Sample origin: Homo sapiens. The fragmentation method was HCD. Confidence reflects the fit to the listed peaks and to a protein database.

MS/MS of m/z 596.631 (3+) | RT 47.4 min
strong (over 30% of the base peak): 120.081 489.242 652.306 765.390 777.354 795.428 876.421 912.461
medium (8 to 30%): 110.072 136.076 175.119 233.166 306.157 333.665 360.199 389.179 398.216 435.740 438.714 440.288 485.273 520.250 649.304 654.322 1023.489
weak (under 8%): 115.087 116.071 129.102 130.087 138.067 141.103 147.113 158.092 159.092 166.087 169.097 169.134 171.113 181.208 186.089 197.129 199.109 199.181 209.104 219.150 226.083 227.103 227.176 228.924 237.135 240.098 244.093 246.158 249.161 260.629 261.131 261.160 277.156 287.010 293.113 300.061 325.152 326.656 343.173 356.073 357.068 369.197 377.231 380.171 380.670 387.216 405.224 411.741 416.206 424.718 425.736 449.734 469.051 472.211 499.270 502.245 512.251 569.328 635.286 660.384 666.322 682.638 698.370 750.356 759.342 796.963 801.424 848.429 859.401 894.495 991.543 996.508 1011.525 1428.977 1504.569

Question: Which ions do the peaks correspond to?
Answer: 175.119 y1, 246.158 y2, 360.199 y3, 489.242 y4, 652.306 y5, 326.656 y5 2+, 765.390 y6, 912.461 y7, 1011.525 y8, 169.097 b2, 306.157 b3, 405.224 b4, 520.250 b5, 260.629 b5 2+, 325.152 b6 2+, 777.354 b7, 389.179 b7 2+, 876.421 b8, 438.714 b8 2+, 1023.489 b9, 512.251 b9 2+, 158.092 y1-NH3, 343.173 y3-NH3, 472.211 y4-NH3, 387.216 b4-H2O, 502.245 b5-H2O, 759.342 b7-H2O, 380.171 b7-H2O 2+, 380.670 b7-NH3 2+, 859.401 b8-NH3, 141.103 a2, 377.231 a4, 848.429 a8, 186.089 NA internal, 209.104 AH internal, 226.083 EN-H2O internal, 233.166 FL-CO internal, 237.135 HV internal, 244.093 EN internal, 249.161 LY-CO internal, 261.160 FL internal, 277.156 LY internal, 293.113 YE internal, 110.072 immonium H, 120.081 immonium F, 136.076 immonium Y

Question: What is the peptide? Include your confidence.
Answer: PAHVDEQVFLYENAR (confident)

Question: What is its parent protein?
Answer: E3 SUMO-protein ligase ZBED1 (ZBED1, O96006), residues 638 to 652.

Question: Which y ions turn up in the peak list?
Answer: y1, y2, y3, y4, y5, y6, y7 and y8.

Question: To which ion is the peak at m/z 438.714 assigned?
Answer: That peak, m/z 438.714, is b8 2+: the first 8 residues (PAHVDEQV), charge 2+.